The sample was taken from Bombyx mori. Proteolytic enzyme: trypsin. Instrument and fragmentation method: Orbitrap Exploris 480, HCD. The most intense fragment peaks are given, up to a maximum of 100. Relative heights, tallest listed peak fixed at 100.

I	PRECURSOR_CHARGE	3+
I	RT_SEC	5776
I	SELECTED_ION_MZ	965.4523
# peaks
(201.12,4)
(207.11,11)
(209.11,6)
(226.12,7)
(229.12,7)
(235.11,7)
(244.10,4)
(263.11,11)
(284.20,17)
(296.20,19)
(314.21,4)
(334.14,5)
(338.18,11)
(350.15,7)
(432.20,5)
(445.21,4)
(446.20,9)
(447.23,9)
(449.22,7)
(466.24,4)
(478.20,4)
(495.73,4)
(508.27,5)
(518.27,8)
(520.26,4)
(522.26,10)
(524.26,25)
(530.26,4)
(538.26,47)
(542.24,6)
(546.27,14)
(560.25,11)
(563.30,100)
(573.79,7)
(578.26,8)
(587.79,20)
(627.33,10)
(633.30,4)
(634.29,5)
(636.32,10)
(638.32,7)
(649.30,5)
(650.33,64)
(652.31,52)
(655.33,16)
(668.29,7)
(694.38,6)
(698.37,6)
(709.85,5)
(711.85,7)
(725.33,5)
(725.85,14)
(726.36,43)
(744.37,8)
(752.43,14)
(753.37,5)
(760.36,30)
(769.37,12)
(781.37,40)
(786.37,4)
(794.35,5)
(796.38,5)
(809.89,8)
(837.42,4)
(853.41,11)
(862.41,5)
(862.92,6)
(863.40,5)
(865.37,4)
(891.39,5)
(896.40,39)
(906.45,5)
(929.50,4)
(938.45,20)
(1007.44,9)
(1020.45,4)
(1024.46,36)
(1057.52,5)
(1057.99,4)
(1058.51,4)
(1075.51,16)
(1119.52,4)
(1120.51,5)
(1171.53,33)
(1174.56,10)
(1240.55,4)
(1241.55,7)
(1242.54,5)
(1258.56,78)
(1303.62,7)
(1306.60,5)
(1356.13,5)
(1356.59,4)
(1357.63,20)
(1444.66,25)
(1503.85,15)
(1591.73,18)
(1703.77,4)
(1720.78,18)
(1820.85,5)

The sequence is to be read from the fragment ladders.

The precursor's neutral mass is 2893.335 Da, given m/z 965.4523 and charge 3+.

y ladder from the C-terminus, baseline water + proton = 19.018:
y2 338.18: +319.16 = a gap that may be R + Y (this step gives no order)
y3 466.24: +128.06 = Q
y4 563.30: +97.06 = P
y5 650.33: +87.03 = S
y6 781.37: +131.04 = M
y7 896.40: +115.03 = D
y8 1024.46: +128.06 = Q
y9 1171.53: +147.07 = F
y10 1258.56: +87.03 = S
y11 1357.63: +99.07 = V
y12 1444.66: +87.03 = S
y13 1591.73: +147.07 = F
y14 1720.78: +129.05 = E
Taking the last y ion from MH+ leaves 1173.56 = a stretch that the mass alone does not identify

Take a proton (1.007) as the start and read the b series from the N-terminus:
b 284.20: +283.19 = a stretch that the mass alone does not identify
b 447.23: +163.03 = M(+31.99)
b 518.27: +71.04 = A
b 655.33: +137.06 = H
b 726.36: +71.03 = A
b 938.45: +212.09 = a gap that may be D + P (this step gives no order)
b 1075.51: +137.06 = H
b 1303.62: +228.11 = a gap that may be D + L/I, or E + V, or M + P (this step gives no order)

Joining the ladders at b 1075.51 and y 1720.78: 99.06 = V

That gives [gap 283.19]M(diox)AHA[gap 212.09]HVEFSVSFQDMSPQ[gap 319.16]; these steps do not settle the rest.

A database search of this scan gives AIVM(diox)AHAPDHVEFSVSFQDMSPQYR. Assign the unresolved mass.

283.19 Da is AIV, whose residues add up to 283.190.
212.09 Da is PD, whose residues add up to 212.080.
319.16 Da is YR, whose residues add up to 319.164.
Whole peptide: calculated 2893.316 Da, measured 2893.335.

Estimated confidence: 0.90
Labelled peaks: y4 = 563.30, y10 = 1258.56, y5 = 650.33, b12++ = 652.31, b10++ = 538.26, b7 = 726.36, y6 = 781.37, y7 = 896.40, y8 = 1024.46, y9 = 1171.53, b14-H2O++ = 760.36, y12 = 1444.66, b9 = 938.45, b11++ = 587.79, y11 = 1357.63, y14 = 1720.78, y13 = 1591.73, b3 = 284.20, b10 = 1075.51, b6 = 655.33, b13++ = 725.85, y4-NH3 = 546.27, b14++ = 769.37, y2 = 338.18, b16-H2O++ = 853.41, internal VM(diox) = 263.11, internal FS-CO = 207.11, a6 = 627.33, y8-NH3 = 1007.44, b4 = 447.23, b5 = 518.27, internal PDHVE = 578.26, b15-H2O++ = 809.89, y3-NH3 = 449.22, internal FS = 235.11, internal PDH = 350.15, b12 = 1303.62, internal VE = 229.12, internal PQ = 226.12, internal AH = 209.11, a7 = 698.37, internal VM(diox)A = 334.14, y13++ = 796.38, y19++ = 1120.51, internal PDHVEF = 725.33, b16++ = 862.41, internal VE-CO = 201.12, internal SFQD = 478.20, y5-NH3 = 633.30, internal QD = 244.10, y3 = 466.24, y10-H2O = 1240.55